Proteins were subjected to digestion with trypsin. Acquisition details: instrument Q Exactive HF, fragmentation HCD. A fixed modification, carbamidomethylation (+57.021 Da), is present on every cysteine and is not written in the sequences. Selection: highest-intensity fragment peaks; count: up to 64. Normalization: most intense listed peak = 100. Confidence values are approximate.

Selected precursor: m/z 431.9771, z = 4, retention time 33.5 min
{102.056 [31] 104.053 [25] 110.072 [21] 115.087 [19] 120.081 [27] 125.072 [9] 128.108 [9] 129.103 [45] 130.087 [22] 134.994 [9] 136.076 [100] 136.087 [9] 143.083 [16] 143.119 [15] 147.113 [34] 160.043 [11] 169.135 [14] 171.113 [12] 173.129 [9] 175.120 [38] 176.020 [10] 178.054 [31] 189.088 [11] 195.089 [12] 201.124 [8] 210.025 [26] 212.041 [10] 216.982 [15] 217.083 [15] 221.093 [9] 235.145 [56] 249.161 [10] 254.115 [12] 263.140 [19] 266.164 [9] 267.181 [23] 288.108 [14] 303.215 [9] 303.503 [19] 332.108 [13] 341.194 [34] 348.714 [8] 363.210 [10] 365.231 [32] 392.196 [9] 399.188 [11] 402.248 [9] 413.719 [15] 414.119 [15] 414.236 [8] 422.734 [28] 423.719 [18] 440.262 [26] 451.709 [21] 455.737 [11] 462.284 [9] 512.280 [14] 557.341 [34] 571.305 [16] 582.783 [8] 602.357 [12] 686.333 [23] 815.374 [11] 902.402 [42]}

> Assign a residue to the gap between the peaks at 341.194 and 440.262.
With a residue mass of 99.068, valine (V) matches the gap of 99.068.

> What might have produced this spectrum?
1. KHVPVYVSEDMVGHK [high, 99%]

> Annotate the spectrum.
| m/z | ion |
|---|---|
| 102.056 | imm. E |
| 104.053 | imm. M |
| 110.072 | imm. H |
| 125.072 | b2-NH3²⁺ |
| 129.103 | y1-H2O |
| 130.087 | y1-NH3 |
| 136.076 | imm. Y |
| 147.113 | y1 |
| 266.164 | b2 |
| 332.108 | internal SED |
| 341.194 | y3 |
| 365.231 | b3 |
| 399.188 | y7-H2O²⁺ |
| 440.262 | y4 |
| 451.709 | y8²⁺ |
| 462.284 | b4 |
| 571.305 | y5 |
| 582.783 | y10²⁺ |
| 686.333 | y6 |
| 815.374 | y7 |
| 902.402 | y8 |

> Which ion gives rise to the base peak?
m/z 136.076, ion imm. Y, the immonium ion of tyrosine.

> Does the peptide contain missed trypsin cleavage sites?
1: after K1.

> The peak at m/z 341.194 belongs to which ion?
At m/z 341.194 the ion is y3, which denotes the last 3 residues (GHK), charge 1+.

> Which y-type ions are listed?
y1, y3, y4, y5, y6, y7, y8 and y10.